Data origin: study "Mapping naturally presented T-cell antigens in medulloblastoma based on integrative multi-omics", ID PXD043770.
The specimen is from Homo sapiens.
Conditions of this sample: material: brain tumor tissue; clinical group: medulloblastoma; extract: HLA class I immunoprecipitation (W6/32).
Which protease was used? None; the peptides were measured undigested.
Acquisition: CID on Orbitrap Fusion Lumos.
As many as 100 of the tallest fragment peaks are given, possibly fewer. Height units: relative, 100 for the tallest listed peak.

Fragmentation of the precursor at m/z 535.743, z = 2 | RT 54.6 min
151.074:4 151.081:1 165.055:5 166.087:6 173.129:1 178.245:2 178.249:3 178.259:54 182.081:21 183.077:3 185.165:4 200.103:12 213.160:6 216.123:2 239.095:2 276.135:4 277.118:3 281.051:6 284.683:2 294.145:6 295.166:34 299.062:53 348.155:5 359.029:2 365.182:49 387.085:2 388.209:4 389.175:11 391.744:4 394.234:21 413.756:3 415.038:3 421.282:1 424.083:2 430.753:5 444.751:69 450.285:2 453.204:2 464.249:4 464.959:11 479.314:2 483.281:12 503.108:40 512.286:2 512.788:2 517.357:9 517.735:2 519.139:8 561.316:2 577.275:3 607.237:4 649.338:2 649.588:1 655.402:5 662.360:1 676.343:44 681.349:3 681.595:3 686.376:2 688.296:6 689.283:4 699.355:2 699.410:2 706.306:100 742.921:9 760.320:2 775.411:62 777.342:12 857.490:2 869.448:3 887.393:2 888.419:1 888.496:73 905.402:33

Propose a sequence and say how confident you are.
#1 QYDEAVAQF [99%]

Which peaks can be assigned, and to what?
166.087 → y1
276.135 → y2-H2O
277.118 → y2-NH3
294.145 → y2
348.155 → y3-NH3
365.182 → y3
464.249 → y4
607.237 → b5
688.296 → b6-H2O
689.283 → b6-NH3
706.306 → b6
760.320 → b7-NH3
777.342 → b7
887.393 → b8-H2O
905.402 → b8

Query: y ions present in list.
y1, y2, y3 and y4.

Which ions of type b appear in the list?
b5, b6, b7 and b8.

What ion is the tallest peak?
m/z 706.306 is b6: the first 6 residues (QYDEAV), charge 1+.

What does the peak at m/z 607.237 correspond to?
m/z: 607.237 | Ion: b5 | Description: the first 5 residues (QYDEA), charge 1+